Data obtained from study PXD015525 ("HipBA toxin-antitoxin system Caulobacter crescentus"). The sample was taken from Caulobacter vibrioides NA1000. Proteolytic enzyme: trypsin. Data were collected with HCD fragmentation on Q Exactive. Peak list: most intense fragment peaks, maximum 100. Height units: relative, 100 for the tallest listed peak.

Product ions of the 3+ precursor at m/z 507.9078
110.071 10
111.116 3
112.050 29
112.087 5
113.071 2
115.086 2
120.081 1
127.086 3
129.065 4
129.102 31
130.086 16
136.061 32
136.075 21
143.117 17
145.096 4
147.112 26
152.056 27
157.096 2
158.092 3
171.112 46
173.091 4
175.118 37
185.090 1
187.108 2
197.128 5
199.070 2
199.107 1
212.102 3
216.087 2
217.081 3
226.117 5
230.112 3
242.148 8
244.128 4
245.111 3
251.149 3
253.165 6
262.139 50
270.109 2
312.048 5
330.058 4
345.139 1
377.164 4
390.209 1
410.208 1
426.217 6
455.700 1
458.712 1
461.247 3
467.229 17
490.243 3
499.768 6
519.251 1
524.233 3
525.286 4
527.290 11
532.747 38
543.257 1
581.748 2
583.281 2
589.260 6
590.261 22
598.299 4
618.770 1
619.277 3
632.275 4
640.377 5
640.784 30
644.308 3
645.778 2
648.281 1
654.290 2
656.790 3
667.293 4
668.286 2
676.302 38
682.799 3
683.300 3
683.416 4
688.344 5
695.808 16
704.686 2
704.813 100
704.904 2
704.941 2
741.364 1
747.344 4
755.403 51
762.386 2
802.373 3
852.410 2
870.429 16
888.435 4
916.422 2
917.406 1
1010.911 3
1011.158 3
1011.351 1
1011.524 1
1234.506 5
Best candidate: LGATDMNGTTNRDR (0.99)
Modified residues: none; Precursor mass error: +0.9 ppm; Intensity explained: 48%; Protein match: M16 family peptidase (CCNA_02661, A0A0H3CB39); Location: 129-142; Organism: Caulobacter vibrioides; Precursor neutral mass: 1520.702 Da
Assignments: R-NH3 immonium (112.087), int. GA (129.065), a2 (143.117), int. AT-CO (145.096), y1-NH3 (158.092), b2 (171.112), int. AT (173.091), y1 (175.118), int. TD-H2O (199.070), int. GAT-H2O (212.102), int. TD (217.081), int. GAT (230.112), b3 (242.148), int. GATD (345.139), y7^2+ (410.208), y8-NH3^2+ (458.712), y8^2+ (467.229), y9-NH3^2+ (524.233), y9^2+ (532.747), y4-NH3 (543.257), y10-NH3^2+ (581.748), b6 (589.260), y10^2+ (590.261), y11-NH3^2+ (632.275), y11^2+ (640.784), y5-NH3 (644.308), y12-H2O^2+ (667.293), y12^2+ (676.302), y13-H2O^2+ (695.808), y13^2+ (704.813), y6 (762.386), y7-NH3 (802.373), y8-NH3 (916.422)